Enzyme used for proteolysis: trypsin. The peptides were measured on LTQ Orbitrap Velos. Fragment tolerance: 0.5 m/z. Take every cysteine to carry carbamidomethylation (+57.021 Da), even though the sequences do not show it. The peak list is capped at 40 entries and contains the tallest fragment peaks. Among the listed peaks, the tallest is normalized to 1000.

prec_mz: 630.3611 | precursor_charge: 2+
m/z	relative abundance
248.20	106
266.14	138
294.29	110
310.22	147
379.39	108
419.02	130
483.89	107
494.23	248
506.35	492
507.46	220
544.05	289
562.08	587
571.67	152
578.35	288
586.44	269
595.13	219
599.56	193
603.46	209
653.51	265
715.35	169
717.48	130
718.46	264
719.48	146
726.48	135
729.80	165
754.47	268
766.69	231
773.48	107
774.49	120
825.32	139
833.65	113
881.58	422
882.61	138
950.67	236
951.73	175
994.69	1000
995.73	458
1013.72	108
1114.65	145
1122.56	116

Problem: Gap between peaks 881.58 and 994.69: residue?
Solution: The gap equals 113.11 and corresponds to leucine or isoleucine (L/I), which has a residue mass of 113.08.

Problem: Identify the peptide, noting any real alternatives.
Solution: HKLDIFPVYK 99%

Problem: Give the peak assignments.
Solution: 248.20 is b2-H2O; 266.14 is b2; 310.22 is y2; 379.39 is b3; 494.23 is b4; 506.35 is y4; 507.46 is y4 13C; 562.08 is y9 2+; 653.51 is y5; 726.48 is a6; 754.47 is b6; 766.69 is y6; 833.65 is b7-H2O; 881.58 is y7; 882.61 is y7 13C; 950.67 is b8; 951.73 is b8 13C; 994.69 is y8; 995.73 is y8 13C

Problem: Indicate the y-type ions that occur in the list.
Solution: y2, y4, y5, y6, y7, y8 and y9.